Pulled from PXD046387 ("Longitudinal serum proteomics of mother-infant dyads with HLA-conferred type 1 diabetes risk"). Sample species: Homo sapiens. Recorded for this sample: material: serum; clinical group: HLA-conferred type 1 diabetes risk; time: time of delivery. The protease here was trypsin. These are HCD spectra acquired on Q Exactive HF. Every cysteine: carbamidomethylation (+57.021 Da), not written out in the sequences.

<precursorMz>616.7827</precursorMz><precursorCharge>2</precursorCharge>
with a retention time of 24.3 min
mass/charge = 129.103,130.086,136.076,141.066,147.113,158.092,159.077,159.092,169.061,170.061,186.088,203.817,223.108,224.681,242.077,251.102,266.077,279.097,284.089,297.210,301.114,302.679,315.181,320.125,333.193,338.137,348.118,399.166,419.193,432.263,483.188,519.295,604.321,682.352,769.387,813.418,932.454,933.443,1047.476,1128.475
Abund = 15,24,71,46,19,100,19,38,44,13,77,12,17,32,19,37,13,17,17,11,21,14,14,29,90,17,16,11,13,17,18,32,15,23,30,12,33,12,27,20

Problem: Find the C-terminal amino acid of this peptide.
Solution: K = lysine.

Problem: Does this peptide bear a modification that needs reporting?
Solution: Negative.

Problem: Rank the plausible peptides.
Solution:
#1 NADYSYSVWK [0.99]

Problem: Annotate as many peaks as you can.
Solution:
147.113 → y1
333.193 → y2
432.263 → y3
519.295 → y4
682.352 → y5
769.387 → y6
932.454 → y7
1047.476 → y8
186.088 → b2
301.114 → b3
129.103 → y1-H2O
130.086 → y1-NH3
315.181 → y2-H2O
169.061 → b2-NH3
284.089 → b3-NH3
158.092 → a2
223.108 → int(YS-CO)
251.102 → int(YS)
279.097 → int(DY)
320.125 → int(SYS-H2O)
338.137 → int(SYS)
136.076 → immonium Y
159.092 → immonium W